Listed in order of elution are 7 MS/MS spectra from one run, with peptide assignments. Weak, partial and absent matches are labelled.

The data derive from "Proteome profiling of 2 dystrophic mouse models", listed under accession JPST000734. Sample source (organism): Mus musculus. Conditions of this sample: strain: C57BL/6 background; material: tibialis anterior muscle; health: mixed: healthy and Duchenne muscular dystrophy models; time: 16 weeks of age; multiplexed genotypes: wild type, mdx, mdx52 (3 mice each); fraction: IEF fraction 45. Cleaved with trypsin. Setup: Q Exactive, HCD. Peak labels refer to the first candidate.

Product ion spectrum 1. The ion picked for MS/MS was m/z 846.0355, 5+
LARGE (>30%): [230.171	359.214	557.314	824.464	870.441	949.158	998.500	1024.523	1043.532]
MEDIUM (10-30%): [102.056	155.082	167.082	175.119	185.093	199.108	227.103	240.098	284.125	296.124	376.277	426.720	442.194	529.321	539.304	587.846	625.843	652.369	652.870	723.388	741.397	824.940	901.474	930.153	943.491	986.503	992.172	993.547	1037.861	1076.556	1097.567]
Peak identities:
m/z 175.119: y1 +R
m/z 587.846: y7²⁺
m/z 652.369: y8²⁺ +E
m/z 993.547: y14²⁺
m/z 930.153: y23³⁺
m/z 949.158: y24³⁺ +G
m/z 992.172: y25³⁺ +E
m/z 1024.523: y26³⁺ +P
m/z 1043.532: y27³⁺ +G
m/z 1076.556: y28³⁺ +V
m/z 359.214: b1 +(+229.16)-E
m/z 557.314: b3 +PT
m/z 741.397: b5 +PS
m/z 870.441: b6 +E
m/z 998.500: b7 +Q
m/z 1097.567: b8 +V
m/z 539.304: b3-H2O
m/z 723.388: b5-H2O
m/z 529.321: a3
m/z 155.082: int(GP)
m/z 167.082: int(PS-H2O)
m/z 185.093: int(PS)
m/z 199.108: int(PT)
m/z 227.103: int(PE)
m/z 284.125: int(GPE)
m/z 442.194: int(PSEQ)
m/z 102.056: immonium E
m/z 230.171: cleaved tag
m/z 652.870: y8²⁺ iso1
Assignment: (+229.16)-EPTPSEQVGPEGSGSAAGESRPILTEEERQEQTK(+229.16)R via the M+1 peak, probability 0.90
PTMs: a TMT 6/10/11-plex tag on the N-terminus and a TMT 6/10/11-plex tag on K34; Intensity explained: 79%

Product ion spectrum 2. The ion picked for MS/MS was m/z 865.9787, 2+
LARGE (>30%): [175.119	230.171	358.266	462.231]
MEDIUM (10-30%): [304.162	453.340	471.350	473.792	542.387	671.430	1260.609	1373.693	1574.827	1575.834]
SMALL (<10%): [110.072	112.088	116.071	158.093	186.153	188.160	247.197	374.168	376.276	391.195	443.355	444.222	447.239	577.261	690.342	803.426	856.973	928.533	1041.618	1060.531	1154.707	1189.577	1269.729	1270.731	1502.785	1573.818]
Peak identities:
m/z 175.119: y1 +R
m/z 304.162: y2 +E
m/z 391.195: y3 +S
m/z 462.231: y4 +A
m/z 577.261: y5 +D
m/z 690.342: y6 +L
m/z 803.426: y7 +L
m/z 1060.531: y9 +QE
m/z 1189.577: y10 +E
m/z 1260.609: y11 +A
m/z 1373.693: y12 +I
m/z 358.266: b1 +(+229.16)-K
m/z 471.350: b2 +I
m/z 542.387: b3 +A
m/z 671.430: b4 +E
m/z 928.533: b6 +QE
m/z 1041.618: b7 +L
m/z 1154.707: b8 +L
m/z 1269.729: b9 +D
m/z 158.093: y1-NH3
m/z 374.168: y3-NH3
m/z 444.222: y4-H2O
m/z 453.340: b2-H2O
m/z 443.355: a2
m/z 856.973: prec-H2O²⁺
m/z 112.088: immonium R-NH3
m/z 230.171: cleaved tag
m/z 1270.731: b9 iso1
Assignment: (+229.16)-KIAEQELLDASER, probability 0.65; else K(+229.16)IAEQELLDASER, probability 0.35
Too few site-determining ions to place the modification firmly.

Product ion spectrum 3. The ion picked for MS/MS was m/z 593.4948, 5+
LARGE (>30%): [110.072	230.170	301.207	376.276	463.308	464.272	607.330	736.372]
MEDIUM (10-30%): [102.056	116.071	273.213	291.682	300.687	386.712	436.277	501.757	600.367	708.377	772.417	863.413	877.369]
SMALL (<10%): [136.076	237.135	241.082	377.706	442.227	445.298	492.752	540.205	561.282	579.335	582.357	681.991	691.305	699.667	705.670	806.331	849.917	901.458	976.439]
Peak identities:
m/z 376.276: y1 +K(+229.16)
m/z 463.308: y2 +S
m/z 600.367: y3 +H
m/z 300.687: y3²⁺
m/z 772.417: y5 +GD
m/z 386.712: y5²⁺
m/z 901.458: y6 +E
m/z 501.757: y7²⁺ +T
m/z 681.991: y15³⁺
m/z 705.670: y16³⁺ +A
m/z 301.207: b1 +(+229.16)-A
m/z 464.272: b2 +Y
m/z 607.330: b3 +E(+14.02)
m/z 736.372: b4 +E
m/z 863.413: b12²⁺
m/z 445.298: y2-H2O
m/z 582.357: y3-H2O
m/z 291.682: y3-H2O²⁺
m/z 377.706: y5-H2O²⁺
m/z 442.227: y6-H2O²⁺
m/z 492.752: y7-H2O²⁺
m/z 561.282: y8-H2O²⁺
m/z 273.213: a1
m/z 436.277: a2
m/z 579.335: a3
m/z 708.377: a4
m/z 237.135: int(VH)
m/z 102.056: immonium E
m/z 110.072: immonium H
m/z 136.076: immonium Y
m/z 230.170: cleaved tag
Assignment: (+229.16)-AYE(+14.02)EIADEERFEVHTEGDHSK(+229.16), probability 0.90
PTMs: a TMT 6/10/11-plex tag on the N-terminus, methylation on E3 and a TMT 6/10/11-plex tag on K21; Intensity explained: 90%

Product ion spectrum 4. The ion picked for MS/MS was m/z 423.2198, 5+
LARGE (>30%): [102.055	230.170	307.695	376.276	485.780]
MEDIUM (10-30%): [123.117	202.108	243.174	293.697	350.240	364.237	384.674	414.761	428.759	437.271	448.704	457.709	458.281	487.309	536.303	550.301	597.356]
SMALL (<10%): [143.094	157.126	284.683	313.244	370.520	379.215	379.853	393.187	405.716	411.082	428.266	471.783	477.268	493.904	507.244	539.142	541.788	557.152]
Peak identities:
m/z 376.276: y1 +K(+229.16)
m/z 393.187: y4²⁺ +NE(+37.95)Q
m/z 457.709: y5²⁺ +E
m/z 507.244: y6²⁺ +V
m/z 243.174: b2²⁺ +(+229.16)-VR
m/z 307.695: b3²⁺ +E
m/z 364.237: b4²⁺ +L
m/z 428.759: b5²⁺ +E
m/z 485.780: b6²⁺ +N
m/z 550.301: b7²⁺ +E
m/z 487.309: y2-NH3
m/z 384.674: y4-NH3²⁺
m/z 448.704: y5-H2O²⁺
m/z 597.356: b3-NH3
m/z 477.268: b6-NH3²⁺
m/z 541.788: b7-NH3²⁺
m/z 411.082: int(ENE(+37.95))
m/z 539.142: int(ENE(+37.95)Q)
m/z 102.055: immonium E
m/z 230.170: cleaved tag
Assignment: (+229.16)-VRELENEVENEQK(+229.16) and a calcium ion in place of two protons (+37.947 Da), position not fixed by the fragments, probability 0.90

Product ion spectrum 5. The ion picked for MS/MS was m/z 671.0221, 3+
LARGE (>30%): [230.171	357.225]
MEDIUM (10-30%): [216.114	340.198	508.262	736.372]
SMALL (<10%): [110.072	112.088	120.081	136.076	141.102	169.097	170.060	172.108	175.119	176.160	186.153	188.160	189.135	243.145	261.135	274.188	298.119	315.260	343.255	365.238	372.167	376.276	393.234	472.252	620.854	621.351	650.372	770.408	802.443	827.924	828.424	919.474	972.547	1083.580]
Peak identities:
m/z 189.135: y1 +R(+14.02)
m/z 357.225: y3 +PA
m/z 472.252: y4 +D
m/z 393.234: b1 +(+229.16)-Y
m/z 508.262: b2 +D
m/z 621.351: b3 +L
m/z 736.372: b4 +D
m/z 620.854: b6²⁺ +FK(+229.16)
m/z 770.408: b9²⁺ +SPD
m/z 827.924: b10²⁺ +D
m/z 172.108: y1-NH3
m/z 243.145: y2-NH3
m/z 340.198: y3-NH3
m/z 365.238: a1
m/z 141.102: int(PA-CO)
m/z 169.097: int(PA)
m/z 120.081: immonium F
m/z 136.076: immonium Y
m/z 230.171: cleaved tag
m/z 828.424: b10²⁺ iso1
Assignment: (+229.16)-YDLDFK(+229.16)SPDDPAR(+14.02), probability 0.90
PTMs: a TMT 6/10/11-plex tag on the N-terminus, a TMT 6/10/11-plex tag on K6 and methylation on R13; Intensity explained: 75%

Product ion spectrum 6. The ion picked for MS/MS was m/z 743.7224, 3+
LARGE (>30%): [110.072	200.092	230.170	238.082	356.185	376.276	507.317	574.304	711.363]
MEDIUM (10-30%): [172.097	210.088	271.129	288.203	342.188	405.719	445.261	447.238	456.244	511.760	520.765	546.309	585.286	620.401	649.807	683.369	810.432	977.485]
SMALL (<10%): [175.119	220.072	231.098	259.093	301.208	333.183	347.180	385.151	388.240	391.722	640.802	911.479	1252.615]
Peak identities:
m/z 376.276: y1 +K(+229.16)
m/z 507.317: y2 +M
m/z 620.401: y3 +L
m/z 301.208: b1 +(+229.16)-A
m/z 388.240: b2 +S
m/z 445.261: b3 +G
m/z 574.304: b4 +E
m/z 711.363: b5 +H
m/z 356.185: b5²⁺
m/z 810.432: b6 +V
m/z 405.719: b6²⁺
m/z 911.479: b7 +T
m/z 456.244: b7²⁺
m/z 520.765: b8²⁺ +E
m/z 585.286: b9²⁺ +E
m/z 649.807: b10²⁺ +E
m/z 347.180: b5-H2O²⁺
m/z 447.238: b7-H2O²⁺
m/z 511.760: b8-H2O²⁺
m/z 640.802: b10-H2O²⁺
m/z 546.309: a4
m/z 683.369: a5
m/z 231.098: int(TE)
m/z 259.093: int(EE)
m/z 110.072: immonium H
m/z 230.170: cleaved tag
Assignment: (+229.16)-ASGEHVTEEEIES(-18.01)LMK(+229.16), probability 0.55; else (+229.16)-ASGEHVTEEEIE(-18.01)SLMK(+229.16), probability 0.20; else (+229.16)-ASGEHVTEEE(-18.01)IESLMK(+229.16), probability 0.15
Too few site-determining ions to place the modification firmly.

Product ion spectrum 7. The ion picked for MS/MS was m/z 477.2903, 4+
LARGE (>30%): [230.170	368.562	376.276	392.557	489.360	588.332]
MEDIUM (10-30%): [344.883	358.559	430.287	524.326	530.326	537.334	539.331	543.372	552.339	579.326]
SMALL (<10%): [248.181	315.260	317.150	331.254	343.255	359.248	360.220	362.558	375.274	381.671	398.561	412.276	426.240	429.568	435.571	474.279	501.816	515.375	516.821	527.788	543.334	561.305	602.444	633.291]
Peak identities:
m/z 376.276: y1 +K(+229.16)
m/z 489.360: y2 +L
m/z 602.444: y3 +L
m/z 527.788: y7²⁺
m/z 343.255: b1 +(+229.16)-I
m/z 430.287: b2 +S
m/z 543.372: b3 +L
m/z 359.248: y1-NH3
m/z 412.276: b2-H2O
m/z 315.260: a1
m/z 515.375: a3
m/z 633.291: int(PVIGLD(+37.95))
m/z 230.170: cleaved tag
Assignment: (+229.16)-ISLPVIGLDELLK(+229.16) with a calcium ion in place of two protons (+37.947 Da); the site is not settled, probability 0.90